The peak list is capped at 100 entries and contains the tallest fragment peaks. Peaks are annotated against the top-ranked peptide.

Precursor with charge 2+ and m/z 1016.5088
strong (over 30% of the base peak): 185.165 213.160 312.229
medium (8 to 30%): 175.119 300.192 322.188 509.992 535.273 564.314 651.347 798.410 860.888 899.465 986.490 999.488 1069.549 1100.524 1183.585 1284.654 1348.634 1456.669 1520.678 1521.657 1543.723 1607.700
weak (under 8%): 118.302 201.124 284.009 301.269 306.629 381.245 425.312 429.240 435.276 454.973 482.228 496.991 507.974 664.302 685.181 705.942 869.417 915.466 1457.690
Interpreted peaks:
- 175.119: y1
- 322.188: y2
- 435.276: y3
- 564.314: y4
- 651.347: y5
- 798.410: y6
- 899.465: y7
- 986.490: y8
- 1100.524: y9
- 1348.634: y11
- 1520.678: y13
- 1607.700: y14
- 860.888: y15^2
- 213.160: b2
- 312.229: b3
- 425.312: b4
- 1456.669: y13-CH4SO
- 1069.549: b11-CH4SO
- 185.165: a2
- 201.124: int. LS
- 300.192: int. VLS
Shortlist:
1. VIVLSGDTM(ox)NSTFSEIFR | 0.99
Modifications: oxidation on M9; Elemental formula: C89H142N22O30S; Calculated mass: 2030.9983 Da; Bonds covered: 14 of 17; Source protein: Transketolase-like protein 2 (TKTL2, Q9H0I9); Location: 339-356; Protein's organism: Homo sapiens

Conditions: Sampled organism(s): Homo sapiens. The peptides come from proteins digested with trypsin. The fragmentation method was HCD.